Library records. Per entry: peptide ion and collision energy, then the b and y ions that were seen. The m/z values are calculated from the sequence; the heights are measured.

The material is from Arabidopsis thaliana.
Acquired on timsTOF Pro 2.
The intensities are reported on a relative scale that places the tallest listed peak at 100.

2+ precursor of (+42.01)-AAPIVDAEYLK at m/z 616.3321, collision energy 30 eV
1118.609;27% (y10)
1047.572;57% (y9)
950.519;41% (y8)
837.435;81% (y7)
738.367;45% (y6)
623.340;27% (y5)
423.260;100% (y3)
395.229;56% (b4)

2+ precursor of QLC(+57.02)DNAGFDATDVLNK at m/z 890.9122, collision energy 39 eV
1379.644;62% (y13)
1308.516;31% (b12)
1264.617;33% (y12)
1150.574;18% (y11)
1079.537;21% (y10)
875.447;83% (y8)
760.420;14% (y7)
759.309;45% (b7)
702.288;34% (b6)
689.383;21% (y6)
588.335;37% (y5)
517.208;63% (b4)
402.181;63% (b3)
374.240;52% (y3)
242.150;100% (b2)

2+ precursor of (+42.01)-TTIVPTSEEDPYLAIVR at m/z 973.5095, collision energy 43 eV
1489.753;56% (y13)
1075.578;56% (y9)
946.536;55% (y8)
831.509;49% (y7)
457.266;100% (b4)
358.197;70% (b3)